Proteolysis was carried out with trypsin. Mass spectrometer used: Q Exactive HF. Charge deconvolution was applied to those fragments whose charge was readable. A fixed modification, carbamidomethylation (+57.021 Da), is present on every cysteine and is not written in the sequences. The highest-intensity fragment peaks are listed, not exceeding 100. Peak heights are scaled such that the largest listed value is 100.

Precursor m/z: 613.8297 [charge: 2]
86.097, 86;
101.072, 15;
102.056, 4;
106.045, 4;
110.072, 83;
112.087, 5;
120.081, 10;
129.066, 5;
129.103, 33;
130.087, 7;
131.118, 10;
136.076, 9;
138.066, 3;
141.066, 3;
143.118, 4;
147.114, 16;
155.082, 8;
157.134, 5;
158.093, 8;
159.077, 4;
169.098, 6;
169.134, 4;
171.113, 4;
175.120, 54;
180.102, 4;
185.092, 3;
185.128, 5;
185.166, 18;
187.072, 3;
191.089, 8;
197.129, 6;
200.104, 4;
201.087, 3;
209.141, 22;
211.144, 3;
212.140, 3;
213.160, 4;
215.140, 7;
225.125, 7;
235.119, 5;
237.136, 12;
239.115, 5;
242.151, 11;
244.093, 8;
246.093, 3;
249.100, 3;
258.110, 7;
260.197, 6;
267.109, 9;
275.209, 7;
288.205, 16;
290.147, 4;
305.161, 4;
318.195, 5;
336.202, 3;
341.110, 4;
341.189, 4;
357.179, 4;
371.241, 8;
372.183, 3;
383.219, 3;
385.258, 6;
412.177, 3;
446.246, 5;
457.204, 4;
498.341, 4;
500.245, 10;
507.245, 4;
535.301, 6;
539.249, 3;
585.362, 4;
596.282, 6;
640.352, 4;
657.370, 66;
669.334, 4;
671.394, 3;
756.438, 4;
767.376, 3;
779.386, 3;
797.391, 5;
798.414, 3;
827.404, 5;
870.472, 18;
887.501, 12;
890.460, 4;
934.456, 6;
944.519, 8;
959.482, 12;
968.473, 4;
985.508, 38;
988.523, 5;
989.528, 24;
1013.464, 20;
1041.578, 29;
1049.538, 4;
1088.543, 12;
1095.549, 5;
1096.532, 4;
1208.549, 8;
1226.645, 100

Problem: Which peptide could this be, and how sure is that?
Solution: IQDNVPNATVR, probability 99%

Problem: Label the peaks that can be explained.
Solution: y1 +R (175.120), y6 (657.370), y7 +V (756.438), y9 +DN (985.508), b2 +IQ (242.151), b3 +D (357.179), y1-NH3 (158.093), y10-H2O (1095.549), b2-NH3 (225.125), p (1226.645), int. QDNV (457.204), immonium L/I (86.097), immonium Q (101.072), immonium R-NH3 (112.087)

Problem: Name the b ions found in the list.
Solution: b2 and b3.

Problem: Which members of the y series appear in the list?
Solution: y1, y6, y7 and y9.

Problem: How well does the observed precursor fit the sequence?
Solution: Calc. m/z 613.8280, error +2.7 ppm.

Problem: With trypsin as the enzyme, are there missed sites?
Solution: Zero.